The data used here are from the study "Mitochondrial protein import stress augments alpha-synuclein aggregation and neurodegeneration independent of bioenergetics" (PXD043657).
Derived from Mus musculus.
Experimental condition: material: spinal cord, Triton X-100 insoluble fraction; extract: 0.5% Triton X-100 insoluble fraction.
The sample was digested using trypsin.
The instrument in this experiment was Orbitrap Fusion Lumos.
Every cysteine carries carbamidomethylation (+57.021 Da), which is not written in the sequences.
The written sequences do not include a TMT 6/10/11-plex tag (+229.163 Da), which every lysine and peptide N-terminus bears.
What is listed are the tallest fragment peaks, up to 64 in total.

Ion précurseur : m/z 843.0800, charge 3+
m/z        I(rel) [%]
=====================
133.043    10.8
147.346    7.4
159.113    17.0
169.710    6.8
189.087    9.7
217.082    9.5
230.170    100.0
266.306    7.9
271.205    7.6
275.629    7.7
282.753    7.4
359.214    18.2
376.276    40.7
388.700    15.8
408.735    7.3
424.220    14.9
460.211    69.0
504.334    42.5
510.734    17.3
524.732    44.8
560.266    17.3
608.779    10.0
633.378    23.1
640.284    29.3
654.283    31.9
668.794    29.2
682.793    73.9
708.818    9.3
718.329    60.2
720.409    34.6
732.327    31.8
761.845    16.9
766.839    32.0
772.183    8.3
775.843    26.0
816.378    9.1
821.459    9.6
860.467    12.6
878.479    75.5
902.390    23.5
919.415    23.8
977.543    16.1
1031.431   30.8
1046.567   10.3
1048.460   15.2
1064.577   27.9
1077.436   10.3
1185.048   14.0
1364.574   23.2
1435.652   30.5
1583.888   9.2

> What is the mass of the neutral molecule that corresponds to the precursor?
The value is 2526.218 Da, the product of (m/z − 1.00728) and 3.

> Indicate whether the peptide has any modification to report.
No, there is none to report.

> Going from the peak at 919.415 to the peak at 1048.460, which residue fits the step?
The gap is 129.045, which matches glutamate (E), residue mass 129.043.

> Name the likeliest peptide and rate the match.
ECREDEVCGVSVGTSEQK (prob. 0.99)

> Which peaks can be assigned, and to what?
- 376.276: y1
- 504.334: y2
- 633.378: y3
- 720.409: y4
- 821.459: y5
- 878.479: y6
- 977.543: y7
- 1064.577: y8
- 359.214: b1
- 919.415: b5
- 460.211: b5²⁺
- 1048.460: b6
- 524.732: b6²⁺
- 654.283: b8²⁺
- 1364.574: b9
- 682.793: b9²⁺
- 732.327: b10²⁺
- 775.843: b11²⁺
- 860.467: y6-H2O
- 1046.567: y8-H2O
- 902.390: b5-NH3
- 1031.431: b6-NH3
- 766.839: b11-H2O²⁺
- 816.378: b12-H2O²⁺
- 189.087: internal TS
- 217.082: internal SE
- 133.043: Imm-C(cam)
- 230.170: cleaved tag

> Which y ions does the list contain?
y1, y2, y3, y4, y5, y6, y7 and y8.

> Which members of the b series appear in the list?
b1, b5, b6, b8, b9, b10 and b11.

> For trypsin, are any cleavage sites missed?
1, namely after R3.